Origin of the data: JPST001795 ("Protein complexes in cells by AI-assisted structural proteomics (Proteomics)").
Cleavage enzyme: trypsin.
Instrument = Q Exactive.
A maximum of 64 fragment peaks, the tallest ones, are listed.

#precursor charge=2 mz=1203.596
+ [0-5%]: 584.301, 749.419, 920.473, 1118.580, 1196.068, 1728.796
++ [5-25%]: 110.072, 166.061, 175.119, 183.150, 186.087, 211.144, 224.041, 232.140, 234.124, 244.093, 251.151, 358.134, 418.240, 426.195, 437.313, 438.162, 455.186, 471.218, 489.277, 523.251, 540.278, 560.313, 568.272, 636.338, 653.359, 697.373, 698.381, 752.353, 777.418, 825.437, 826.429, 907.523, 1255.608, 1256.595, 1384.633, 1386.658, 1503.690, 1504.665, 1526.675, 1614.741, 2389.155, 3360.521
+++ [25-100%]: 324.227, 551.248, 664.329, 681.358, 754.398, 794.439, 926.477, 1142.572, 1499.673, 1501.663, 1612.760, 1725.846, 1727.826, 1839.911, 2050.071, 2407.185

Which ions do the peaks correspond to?
- imm(H), 110.072
- y1, 175.119
- int PI-28, 183.150
- int AN, 186.087
- int PI, 211.144
- y2, 232.140
- b3, 244.093
- int PIL, 324.227
- b4, 358.134
- y4, 418.240
- int PILL, 437.313
- b5-17, 438.162
- b5, 455.186
- y5, 489.277
- a6, 540.278
- b6-17, 551.248
- y6, 560.313
- b6, 568.272
- a7, 653.359
- b7-17, 664.329
- b7, 681.358
- y7, 697.373
- y8, 754.398
- b8-17, 777.418
- b8, 794.439
- y9, 825.437
- b9, 907.523
- y10, 926.477
- y13, 1255.608
- y14, 1384.633
- y15, 1499.673
- y16, 1612.760
- y17, 1725.846

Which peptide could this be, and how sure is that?
GDANPILLIDEDDVTAGHAASVGR - 99%

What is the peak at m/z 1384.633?
For m/z 1384.633, the assignment is y14: the last 14 residues (EDDVTAGHAASVGR), charge 1+.